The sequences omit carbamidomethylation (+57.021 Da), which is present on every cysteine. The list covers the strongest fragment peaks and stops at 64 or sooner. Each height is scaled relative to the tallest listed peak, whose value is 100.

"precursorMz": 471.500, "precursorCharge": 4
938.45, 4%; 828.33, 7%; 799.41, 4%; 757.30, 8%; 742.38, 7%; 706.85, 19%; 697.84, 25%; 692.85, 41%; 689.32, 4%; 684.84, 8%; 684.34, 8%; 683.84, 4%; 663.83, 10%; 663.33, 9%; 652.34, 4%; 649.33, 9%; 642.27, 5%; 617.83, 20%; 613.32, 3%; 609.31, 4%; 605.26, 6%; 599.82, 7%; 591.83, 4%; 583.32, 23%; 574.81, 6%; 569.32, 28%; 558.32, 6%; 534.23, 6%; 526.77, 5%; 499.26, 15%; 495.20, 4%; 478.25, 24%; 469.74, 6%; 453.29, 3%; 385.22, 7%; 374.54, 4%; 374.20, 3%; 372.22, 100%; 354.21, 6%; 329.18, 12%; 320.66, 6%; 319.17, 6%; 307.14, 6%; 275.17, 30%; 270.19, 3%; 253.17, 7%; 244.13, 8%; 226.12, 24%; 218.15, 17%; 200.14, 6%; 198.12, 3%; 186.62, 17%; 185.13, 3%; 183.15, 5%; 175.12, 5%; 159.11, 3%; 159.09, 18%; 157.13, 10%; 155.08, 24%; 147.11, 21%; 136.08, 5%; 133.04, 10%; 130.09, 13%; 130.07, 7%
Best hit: IRDNWNRPICSVPGAK (99%)
Modified residues: only the fixed ones; Chemical formula: C81H131N27O23S; Backbone bonds with an ion: 13 of 15; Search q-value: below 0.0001; Protein match: Serine palmitoyltransferase 2 (Sptlc2, P97363); Organism: Mus musculus; Neutral mass: 1881.971 Da
Peaks accounted for: 130.09 [y1-NH3], 133.04 [imm. C(cam)], 147.11 [y1], 155.08 [internal PG], 159.09 [imm. W], 186.62 [y4^2], 200.14 [y2-H2O], 218.15 [y2], 226.12 [internal PGA], 253.17 [b2-NH3], 270.19 [b2], 275.17 [y3], 319.17 [b7^3], 354.21 [y4-H2O], 372.22 [y4], 385.22 [b3], 469.74 [b7-NH3^2], 478.25 [b7^2], 499.26 [b4], 526.77 [b8^2], 558.32 [y6], 574.81 [b9-NH3^2], 583.32 [b9^2], 599.82 [y11^2], 663.33 [b10^2], 663.83 [b10^2+i], 697.84 [b11-H2O^2], 706.85 [b11^2], 938.45 [b7-NH3]

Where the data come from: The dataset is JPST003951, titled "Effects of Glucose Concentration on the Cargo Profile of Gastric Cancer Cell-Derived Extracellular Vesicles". The sample is from Mus musculus. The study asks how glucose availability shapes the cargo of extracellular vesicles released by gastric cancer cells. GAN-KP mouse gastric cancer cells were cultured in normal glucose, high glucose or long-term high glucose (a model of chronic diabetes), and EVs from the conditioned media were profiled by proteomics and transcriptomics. Sample conditions: strain: GAN-KP gastric cancer cells; material: extracellular vesicles from conditioned medium. Protease for the digest: trypsin. Acquisition was done on Q Exactive.